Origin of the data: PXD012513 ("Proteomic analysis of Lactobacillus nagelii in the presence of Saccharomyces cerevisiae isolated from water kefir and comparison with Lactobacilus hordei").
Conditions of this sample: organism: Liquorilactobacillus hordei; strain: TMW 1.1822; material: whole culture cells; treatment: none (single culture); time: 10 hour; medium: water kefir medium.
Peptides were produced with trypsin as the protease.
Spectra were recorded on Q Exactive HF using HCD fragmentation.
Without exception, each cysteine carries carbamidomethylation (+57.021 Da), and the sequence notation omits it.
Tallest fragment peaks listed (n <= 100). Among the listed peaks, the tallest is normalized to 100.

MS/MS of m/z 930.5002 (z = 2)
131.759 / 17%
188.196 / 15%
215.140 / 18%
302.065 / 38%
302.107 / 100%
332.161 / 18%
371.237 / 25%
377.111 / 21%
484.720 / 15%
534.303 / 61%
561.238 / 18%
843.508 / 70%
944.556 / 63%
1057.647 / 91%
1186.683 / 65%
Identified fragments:
* 371.24 = y3
* 534.30 = y4
* 843.51 = y7
* 944.56 = y8
* 1057.65 = y9
* 1186.68 = y10
* 332.16 = b3
* 561.24 = b5
* 215.14 = IT internal
* 377.11 = M(ox)ND internal
Call: LAM(ox)NDLEITPVIYPVR
ID confidence: confident, 99%
Modified residues: oxidation on M3; Calculated mass: 1858.9863 Da; Error: -0.2 ppm; Share of listed intensity explained: 71%; Cleavages seen: 8 of 15; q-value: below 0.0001; Protein: Peptidase T (pepT, A0A3Q8CYM1); Observed mass: 1858.986 Da; Order taken from the database: L1-M3, N4-D5, P10-I12, P14-R16